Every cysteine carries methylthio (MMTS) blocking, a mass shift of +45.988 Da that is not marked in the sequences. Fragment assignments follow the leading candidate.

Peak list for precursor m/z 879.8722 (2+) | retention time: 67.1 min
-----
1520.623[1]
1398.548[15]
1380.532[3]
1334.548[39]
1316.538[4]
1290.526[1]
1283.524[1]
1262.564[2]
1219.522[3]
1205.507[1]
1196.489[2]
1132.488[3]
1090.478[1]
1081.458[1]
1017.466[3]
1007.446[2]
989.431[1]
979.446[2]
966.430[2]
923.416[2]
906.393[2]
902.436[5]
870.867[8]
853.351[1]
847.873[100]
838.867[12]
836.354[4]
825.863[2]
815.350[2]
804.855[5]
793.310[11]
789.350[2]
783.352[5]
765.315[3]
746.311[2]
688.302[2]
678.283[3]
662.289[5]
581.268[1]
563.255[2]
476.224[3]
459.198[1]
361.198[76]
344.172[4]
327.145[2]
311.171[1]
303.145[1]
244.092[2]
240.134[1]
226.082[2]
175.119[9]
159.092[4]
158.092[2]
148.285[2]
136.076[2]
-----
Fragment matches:
- y1 +R, 175.119
- y2 +W, 361.198
- y3 +D, 476.224
- y6 +TM[Oxidation]E, 853.351
- y7 +L, 966.430
- y8 +D, 1081.458
- y9 +D, 1196.489
- y12^2 +NYR, 815.350
- b2 +EN, 244.092
- b4 +YR, 563.255
- b5 +D, 678.283
- b6 +D, 793.310
- b7 +L, 906.393
- b8 +T, 1007.446
- b10 +M[Oxidation]E, 1283.524
- b11 +D, 1398.548
- y1-NH3, 158.092
- y2-NH3, 344.172
- y3-NH3, 459.198
- y5-CH4SO, 688.302
- y6-CH4SO, 789.350
- y7-CH4SO, 902.436
- y8-CH4SO, 1017.466
- y9-CH4SO, 1132.488
- y12-CH4SO^2, 783.352
- b2-H2O, 226.082
- b8-H2O, 989.431
- b9-CH4SO, 1090.478
- b10-CH4SO, 1219.522
- b11-CH4SO, 1334.548
- b11-H2O, 1380.532
- b12-CH4SO, 1520.623
- a6, 765.315
- a8, 979.446
- precursor-CH4SO^2, 847.873
- precursor-H2O^2, 870.867
- Y immonium, 136.076
- W immonium, 159.092
Sequences that fit:
  ENYRDDLTM[Oxidation]EDWR	almost certain
Mods: oxidation on M9; Calculated mass: 1757.7315 Da; Intensity explained: 87%; Cleavages seen: 10 of 12

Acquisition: The sample under study is from Marchantia polymorpha. Digestion of the proteins employed trypsin. Spectra were acquired by HCD fragmentation; the instrument was Orbitrap Exploris 480.